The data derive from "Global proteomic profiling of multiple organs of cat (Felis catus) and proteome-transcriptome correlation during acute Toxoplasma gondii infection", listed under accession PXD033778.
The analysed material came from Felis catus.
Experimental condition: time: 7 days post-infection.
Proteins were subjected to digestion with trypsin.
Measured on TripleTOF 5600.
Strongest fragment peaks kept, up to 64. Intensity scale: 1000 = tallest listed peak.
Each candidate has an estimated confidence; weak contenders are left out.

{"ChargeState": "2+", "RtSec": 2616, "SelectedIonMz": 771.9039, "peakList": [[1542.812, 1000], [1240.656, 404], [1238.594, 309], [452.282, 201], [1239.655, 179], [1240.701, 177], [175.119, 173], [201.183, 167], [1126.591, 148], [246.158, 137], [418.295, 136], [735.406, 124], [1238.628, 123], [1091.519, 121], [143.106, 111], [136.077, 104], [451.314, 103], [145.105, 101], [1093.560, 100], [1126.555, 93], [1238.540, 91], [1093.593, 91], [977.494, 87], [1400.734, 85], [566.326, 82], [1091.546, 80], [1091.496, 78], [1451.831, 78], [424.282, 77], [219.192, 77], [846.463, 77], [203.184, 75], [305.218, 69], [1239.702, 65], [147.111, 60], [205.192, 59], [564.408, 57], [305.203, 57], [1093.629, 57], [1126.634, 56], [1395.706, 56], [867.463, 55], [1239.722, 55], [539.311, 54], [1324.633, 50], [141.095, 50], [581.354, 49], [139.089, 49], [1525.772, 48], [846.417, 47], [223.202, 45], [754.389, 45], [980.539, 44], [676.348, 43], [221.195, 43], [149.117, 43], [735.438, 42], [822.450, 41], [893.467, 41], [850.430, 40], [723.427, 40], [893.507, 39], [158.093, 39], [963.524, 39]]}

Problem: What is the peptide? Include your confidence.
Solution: (+304.21)-FNMGLLMGEAR
Conf.: almost certain
Competing matches: n/a

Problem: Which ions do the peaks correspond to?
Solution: {"y_1-NH3": 158.093, "y_1": 175.119, "y_2": 246.158, "b_1": 452.282, "b_2": 566.326, "y_6": 676.348, "b_4": 754.389, "b_6-NH3": 963.524, "y_9": 977.494, "y_10": 1091.546, "b_7-H2O": 1093.593, "prec": 1542.812}

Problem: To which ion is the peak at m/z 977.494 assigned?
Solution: m/z 977.494: y_9, the last 9 residues (MGLLMGEAR), charge 1+.

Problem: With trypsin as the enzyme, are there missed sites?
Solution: None were missed.

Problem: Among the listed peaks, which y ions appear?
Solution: y1, y2, y6, y9 and y10.